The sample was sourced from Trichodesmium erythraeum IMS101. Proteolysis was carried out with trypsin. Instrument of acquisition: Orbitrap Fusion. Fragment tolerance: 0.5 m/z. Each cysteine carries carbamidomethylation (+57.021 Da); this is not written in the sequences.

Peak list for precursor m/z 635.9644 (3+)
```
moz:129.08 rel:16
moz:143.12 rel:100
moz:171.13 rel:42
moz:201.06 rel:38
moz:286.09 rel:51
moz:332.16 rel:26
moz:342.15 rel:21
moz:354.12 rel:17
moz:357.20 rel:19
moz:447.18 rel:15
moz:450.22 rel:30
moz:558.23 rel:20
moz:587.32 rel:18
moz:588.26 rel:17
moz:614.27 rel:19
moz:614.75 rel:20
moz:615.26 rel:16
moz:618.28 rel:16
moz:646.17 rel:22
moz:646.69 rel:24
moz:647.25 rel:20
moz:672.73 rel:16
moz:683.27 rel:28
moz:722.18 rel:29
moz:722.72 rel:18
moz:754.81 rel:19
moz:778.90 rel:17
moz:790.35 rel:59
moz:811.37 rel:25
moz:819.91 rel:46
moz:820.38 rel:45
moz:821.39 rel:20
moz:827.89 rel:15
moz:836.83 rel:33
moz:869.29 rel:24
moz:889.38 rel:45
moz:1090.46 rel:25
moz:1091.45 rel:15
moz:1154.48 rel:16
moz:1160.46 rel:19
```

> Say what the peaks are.
| m/z | ion |
|---|---|
| 129.08 | y1-18 |
| 143.12 | a2 |
| 171.13 | b2 |
| 286.09 | b3 |
| 450.22 | y4 |
| 587.32 | y5 |
| 646.69 | y11^2 |
| 754.81 | y13^2 |
| 811.37 | y14^2 |
| 1154.48 | y10 |

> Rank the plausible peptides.
GLDISEHGM(ox)EAYHGFVK [0.99]

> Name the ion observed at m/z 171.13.
The peak at m/z 171.13 belongs to b2, i.e. the first 2 residues (GL), charge 1+.

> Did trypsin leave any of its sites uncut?
The peptide contains none.